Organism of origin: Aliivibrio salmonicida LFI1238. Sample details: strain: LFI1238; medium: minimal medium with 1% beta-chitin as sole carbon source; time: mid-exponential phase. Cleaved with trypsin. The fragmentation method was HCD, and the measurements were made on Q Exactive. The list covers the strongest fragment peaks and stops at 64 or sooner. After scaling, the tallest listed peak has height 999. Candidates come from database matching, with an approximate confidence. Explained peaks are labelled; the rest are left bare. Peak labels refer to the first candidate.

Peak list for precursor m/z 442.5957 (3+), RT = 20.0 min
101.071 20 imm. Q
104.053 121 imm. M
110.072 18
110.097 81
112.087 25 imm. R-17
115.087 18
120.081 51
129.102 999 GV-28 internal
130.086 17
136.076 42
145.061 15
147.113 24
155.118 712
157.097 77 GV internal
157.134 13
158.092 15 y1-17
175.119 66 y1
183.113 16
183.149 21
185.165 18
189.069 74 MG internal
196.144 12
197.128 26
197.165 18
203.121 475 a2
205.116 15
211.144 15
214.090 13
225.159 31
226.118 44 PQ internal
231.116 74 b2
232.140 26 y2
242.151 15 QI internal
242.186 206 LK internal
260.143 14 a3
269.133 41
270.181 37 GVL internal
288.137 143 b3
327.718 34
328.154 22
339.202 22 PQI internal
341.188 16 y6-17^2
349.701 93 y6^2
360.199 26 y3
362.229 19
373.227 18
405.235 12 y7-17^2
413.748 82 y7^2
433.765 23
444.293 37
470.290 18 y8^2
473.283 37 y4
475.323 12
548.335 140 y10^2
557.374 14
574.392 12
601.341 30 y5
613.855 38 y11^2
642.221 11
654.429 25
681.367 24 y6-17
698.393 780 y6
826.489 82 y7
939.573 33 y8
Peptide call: VMGVLKPQIQGR (firm, 99%)
Modified residues: none
Monoisotopic mass: 1324.7649 Da
Matched intensity: 73%
Bond coverage: 11 of 11
Protein: Glutamyl-tRNA amidotransferase (VSAL_I2695, B6EM16)
Observed mass: 1324.765 Da
Order not fixed by the main ion series: none